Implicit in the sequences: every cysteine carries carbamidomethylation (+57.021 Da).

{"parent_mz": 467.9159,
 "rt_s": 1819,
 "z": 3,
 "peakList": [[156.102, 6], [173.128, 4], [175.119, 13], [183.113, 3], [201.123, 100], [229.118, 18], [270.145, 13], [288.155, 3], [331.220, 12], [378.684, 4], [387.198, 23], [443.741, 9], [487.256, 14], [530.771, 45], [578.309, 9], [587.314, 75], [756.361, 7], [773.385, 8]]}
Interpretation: DILSSLPESERR
Certainty: 99%
Other candidates: none found
Mods: none | Calculated monoisotopic mass: 1400.7260 Da | Error: -0.1 ppm | Share of listed intensity explained: 96% | Observed mass: 1400.726 Da
Peak identities: 175.119 y1; 331.220 y2; 773.385 y6; 387.198 y6^2; 443.741 y7^2; 487.256 y8^2; 530.771 y9^2; 587.314 y10^2; 229.118 b2; 756.361 y6-NH3; 378.684 y6-NH3^2; 578.309 y10-H2O^2; 201.123 a2; 270.145 internal-LSS-H2O; 288.155 internal-LSS

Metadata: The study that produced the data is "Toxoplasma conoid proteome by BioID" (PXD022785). Sampled organism(s): Toxoplasma gondii RH. The study sought to identify conoid-associated proteins in Toxoplasma gondii tachyzoites by proximity biotinylation (BioID). Three apical bait proteins (SAS6L, RNG2, MORN3) were fused to the biotin ligase BirA*, and streptavidin-enriched proteins were compared with those from the untagged parental line by label-free spectral counting. Protease used: trypsin. The mass spectrometer was Q Exactive.